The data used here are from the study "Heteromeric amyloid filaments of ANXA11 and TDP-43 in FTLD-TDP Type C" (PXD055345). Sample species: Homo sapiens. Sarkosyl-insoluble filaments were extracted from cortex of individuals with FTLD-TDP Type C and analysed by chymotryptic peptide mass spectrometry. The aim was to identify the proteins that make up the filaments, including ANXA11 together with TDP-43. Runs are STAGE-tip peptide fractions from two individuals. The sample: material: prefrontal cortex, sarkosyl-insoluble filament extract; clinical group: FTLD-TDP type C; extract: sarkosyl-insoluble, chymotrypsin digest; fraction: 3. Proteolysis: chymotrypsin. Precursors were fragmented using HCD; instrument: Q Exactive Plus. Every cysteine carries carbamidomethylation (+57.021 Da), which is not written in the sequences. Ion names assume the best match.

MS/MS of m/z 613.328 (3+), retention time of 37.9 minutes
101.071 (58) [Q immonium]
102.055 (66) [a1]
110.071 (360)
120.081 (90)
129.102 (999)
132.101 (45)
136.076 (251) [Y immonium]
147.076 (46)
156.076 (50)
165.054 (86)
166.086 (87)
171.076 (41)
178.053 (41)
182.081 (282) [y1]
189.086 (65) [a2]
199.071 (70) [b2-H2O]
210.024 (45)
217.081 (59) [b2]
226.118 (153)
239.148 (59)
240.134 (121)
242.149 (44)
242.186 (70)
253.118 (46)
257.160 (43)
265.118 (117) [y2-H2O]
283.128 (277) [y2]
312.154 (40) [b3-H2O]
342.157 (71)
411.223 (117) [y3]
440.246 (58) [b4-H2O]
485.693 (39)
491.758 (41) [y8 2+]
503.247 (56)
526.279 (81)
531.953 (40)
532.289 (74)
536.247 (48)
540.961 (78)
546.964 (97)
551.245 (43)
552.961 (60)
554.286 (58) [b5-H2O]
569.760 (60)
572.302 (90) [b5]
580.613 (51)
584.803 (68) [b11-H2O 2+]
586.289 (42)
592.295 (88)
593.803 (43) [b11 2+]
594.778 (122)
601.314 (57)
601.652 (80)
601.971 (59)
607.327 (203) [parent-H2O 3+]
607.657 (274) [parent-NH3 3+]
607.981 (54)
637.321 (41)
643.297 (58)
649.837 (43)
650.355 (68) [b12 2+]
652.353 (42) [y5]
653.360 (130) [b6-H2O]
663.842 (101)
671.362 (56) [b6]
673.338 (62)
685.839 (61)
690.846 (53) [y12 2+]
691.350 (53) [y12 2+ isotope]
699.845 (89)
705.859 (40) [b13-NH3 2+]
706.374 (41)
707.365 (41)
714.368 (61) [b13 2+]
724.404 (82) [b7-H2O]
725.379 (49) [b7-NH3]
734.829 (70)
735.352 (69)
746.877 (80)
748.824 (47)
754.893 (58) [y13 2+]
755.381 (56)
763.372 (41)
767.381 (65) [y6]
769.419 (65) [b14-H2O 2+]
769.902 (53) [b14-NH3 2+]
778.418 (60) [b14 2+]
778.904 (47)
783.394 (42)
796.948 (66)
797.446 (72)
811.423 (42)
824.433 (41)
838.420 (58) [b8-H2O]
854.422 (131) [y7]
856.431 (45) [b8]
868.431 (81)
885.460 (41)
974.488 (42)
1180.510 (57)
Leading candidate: ESLKNVANKSDLQKTY (0.99)
Chemical formula: C79H132N22O28
Matched intensity: 40%
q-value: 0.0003
Taxon: Homo sapiens
Observed mass: 1836.962 Da
Residues whose order the peaks leave open: E1-S2, A7-N8